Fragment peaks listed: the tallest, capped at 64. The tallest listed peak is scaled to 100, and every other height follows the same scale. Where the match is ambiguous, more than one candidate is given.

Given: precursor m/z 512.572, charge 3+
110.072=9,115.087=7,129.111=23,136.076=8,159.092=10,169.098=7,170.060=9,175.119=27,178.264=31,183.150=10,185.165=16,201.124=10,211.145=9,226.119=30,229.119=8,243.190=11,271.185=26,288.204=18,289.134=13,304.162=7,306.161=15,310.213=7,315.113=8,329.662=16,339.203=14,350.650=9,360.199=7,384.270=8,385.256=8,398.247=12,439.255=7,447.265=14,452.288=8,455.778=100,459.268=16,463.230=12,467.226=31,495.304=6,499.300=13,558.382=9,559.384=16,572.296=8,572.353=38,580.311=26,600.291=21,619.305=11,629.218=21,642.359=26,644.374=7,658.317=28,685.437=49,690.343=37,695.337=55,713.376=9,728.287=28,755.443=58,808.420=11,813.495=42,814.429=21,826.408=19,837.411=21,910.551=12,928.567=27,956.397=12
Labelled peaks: y1 +R (175.119), y2 +E (304.162), y3 +Y (467.226), y4 +L (580.311), y5 +D (695.337), y6 +I (808.420), b5 (629.218), b5^2+ (315.113), b6 +V (728.287), b8 +ID (956.397), Imm-H (110.072), Imm-Y (136.076)
ID: MMNHDVIDLYER (99%)
Calculated mass: 1534.6908 Da | From protein: Hypothetical conserved protein (RHE_CH01309, Q2KAM2) | Location: 181-192 | Taxon: Rhizobium etli | Residues the ladder does not order: M1-D5

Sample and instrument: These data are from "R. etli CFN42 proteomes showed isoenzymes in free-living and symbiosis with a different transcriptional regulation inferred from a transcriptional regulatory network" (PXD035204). Material from Rhizobium etli CFN 42 was analysed. The sample: strain: CFN42; material: free-living cells; setting: free-living culture; time: 6 h growth; medium: minimal medium with ammonium chloride and succinate. Cleavage enzyme: trypsin. Note that the data were acquired on LTQ with HCD fragmentation.